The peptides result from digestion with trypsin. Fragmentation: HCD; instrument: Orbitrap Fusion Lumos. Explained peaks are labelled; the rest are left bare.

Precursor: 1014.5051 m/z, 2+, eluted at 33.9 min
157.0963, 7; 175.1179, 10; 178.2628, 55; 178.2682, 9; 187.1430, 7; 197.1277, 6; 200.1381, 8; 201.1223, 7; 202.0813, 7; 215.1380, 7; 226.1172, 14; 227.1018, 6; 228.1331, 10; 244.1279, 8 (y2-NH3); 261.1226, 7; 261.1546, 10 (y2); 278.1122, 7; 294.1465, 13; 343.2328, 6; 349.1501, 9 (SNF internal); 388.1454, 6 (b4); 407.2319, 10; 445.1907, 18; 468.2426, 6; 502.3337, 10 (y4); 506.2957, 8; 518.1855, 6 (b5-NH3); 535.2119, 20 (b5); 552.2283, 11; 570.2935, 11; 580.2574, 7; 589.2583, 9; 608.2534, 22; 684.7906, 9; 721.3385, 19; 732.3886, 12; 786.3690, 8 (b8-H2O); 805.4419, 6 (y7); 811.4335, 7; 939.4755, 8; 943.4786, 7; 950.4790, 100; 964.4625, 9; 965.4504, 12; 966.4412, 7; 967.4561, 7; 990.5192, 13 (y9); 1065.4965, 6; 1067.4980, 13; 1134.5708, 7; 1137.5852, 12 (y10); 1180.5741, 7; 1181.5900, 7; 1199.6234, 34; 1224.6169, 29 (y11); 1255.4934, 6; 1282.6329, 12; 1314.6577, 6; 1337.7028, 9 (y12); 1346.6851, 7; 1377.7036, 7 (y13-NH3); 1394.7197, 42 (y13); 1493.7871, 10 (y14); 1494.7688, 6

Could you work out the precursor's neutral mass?
It is 2026.996 Da, since (m/z − 1.00728) × 2 gives that value.

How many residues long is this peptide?
19 residues long.

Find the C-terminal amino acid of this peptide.
That is lysine (K).

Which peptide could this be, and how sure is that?
ADSNFVGLSFGQTSDKINK
Confidence in the match: very high, 99%

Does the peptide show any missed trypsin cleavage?
1 found, after K16.